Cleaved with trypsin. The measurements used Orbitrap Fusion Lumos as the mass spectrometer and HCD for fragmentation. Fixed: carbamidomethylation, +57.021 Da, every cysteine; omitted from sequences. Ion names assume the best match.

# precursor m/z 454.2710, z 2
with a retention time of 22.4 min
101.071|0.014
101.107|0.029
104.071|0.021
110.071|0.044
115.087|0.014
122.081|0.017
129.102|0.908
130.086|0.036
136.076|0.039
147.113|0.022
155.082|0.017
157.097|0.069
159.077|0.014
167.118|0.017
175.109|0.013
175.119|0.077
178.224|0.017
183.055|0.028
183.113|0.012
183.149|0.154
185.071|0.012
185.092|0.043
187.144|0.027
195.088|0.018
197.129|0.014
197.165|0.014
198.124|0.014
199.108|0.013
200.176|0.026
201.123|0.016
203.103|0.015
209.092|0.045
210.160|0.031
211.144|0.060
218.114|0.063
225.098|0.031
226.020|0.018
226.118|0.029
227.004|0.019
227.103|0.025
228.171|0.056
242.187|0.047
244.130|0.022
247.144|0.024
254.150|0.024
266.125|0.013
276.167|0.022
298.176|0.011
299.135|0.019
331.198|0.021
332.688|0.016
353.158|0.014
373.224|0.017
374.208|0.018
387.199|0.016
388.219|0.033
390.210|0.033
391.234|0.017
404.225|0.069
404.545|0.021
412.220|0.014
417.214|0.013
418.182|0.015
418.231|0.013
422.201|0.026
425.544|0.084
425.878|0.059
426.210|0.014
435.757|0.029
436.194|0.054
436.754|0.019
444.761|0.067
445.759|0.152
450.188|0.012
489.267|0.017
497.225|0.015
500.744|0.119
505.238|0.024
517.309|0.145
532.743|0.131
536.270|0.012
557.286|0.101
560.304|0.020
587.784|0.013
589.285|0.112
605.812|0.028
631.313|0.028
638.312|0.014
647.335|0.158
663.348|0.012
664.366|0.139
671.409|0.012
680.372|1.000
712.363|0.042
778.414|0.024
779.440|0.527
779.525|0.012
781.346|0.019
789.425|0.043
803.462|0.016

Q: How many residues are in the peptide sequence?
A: 7 residues long.

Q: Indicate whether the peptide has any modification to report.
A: No, nothing to report.

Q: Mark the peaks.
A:
680.372	y_5
779.440	y_6
445.759	precursor-NH3(2+)
517.309	y_4
175.119	y_1
404.225	y_3
211.144	b_2-NH3
228.171	b_2
136.076	immonium Y
210.160	b_2-H2O
101.107	a_1
200.176	a_2
276.167	y_2
374.208	b_3-NH3
373.224	b_3-H2O
391.234	b_3
387.199	y_3-NH3
101.071	immonium Q
663.348	y_5-NH3

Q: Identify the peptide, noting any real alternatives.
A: KVYIQTR
P(correct): 0.99
Other possibilities: none

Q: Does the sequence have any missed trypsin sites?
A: 1 left uncut: after K1.

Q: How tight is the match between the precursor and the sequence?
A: Calculation gives m/z 454.2716, hence an error of -1.4 ppm.

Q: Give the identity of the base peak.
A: m/z: 680.372 | Ion: y_5 | Description: the last 5 residues (YIQTR), charge 1+

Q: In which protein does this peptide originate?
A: ADAMTS-like protein 1 (ADAMTSL1, Q8N6G6), residues 868 to 874.